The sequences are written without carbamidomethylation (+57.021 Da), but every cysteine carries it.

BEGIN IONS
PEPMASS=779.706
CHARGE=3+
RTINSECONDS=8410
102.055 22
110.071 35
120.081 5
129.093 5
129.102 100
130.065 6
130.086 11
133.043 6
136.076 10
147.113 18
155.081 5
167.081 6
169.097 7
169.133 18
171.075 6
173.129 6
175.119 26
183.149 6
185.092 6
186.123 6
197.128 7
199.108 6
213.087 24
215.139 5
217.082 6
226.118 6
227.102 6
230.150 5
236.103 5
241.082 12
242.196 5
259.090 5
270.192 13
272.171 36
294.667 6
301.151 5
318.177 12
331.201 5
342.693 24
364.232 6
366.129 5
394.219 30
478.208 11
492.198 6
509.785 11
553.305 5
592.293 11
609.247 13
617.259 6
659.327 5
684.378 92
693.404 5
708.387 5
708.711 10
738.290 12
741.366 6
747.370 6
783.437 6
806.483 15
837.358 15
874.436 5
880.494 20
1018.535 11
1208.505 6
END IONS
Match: GPRT[+79.9663]PPITTKEELVEMCNGK
Match confidence: 95%
PTMs: phosphorylation on T4; Calculated monoisotopic mass: 2336.0906 Da; Intensity explained: 34%; Backbone bonds with an ion: 8 of 19; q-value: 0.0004; Observed mass: 2336.096 Da; Stretches of unproven order: G1-P2, R3-T4, P5-L13, N18-G19
Peaks accounted for: 147.113 (y1), 318.177 (y3), 478.208 (y4), 609.247 (y5), 738.290 (y6), 837.358 (y7), 155.081 (b2), 492.198 (b4), 129.102 (y1-H2O), 130.086 (y1-NH3), 186.123 (y2-H2O), 301.151 (y3-NH3), 394.219 (b4-H3PO4), 294.667 (b6-H3PO4++), 102.055 (immonium E), 133.043 (immonium C(cam))

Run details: The sample was taken from Homo sapiens. Experimental condition: health: multiple myeloma; strain: AMO-1; extract: phosphopeptide enrichment (Fe3+-IMAC). Enzymatic digestion was performed using trypsin. Precursors were fragmented using HCD; instrument: Q Exactive Plus.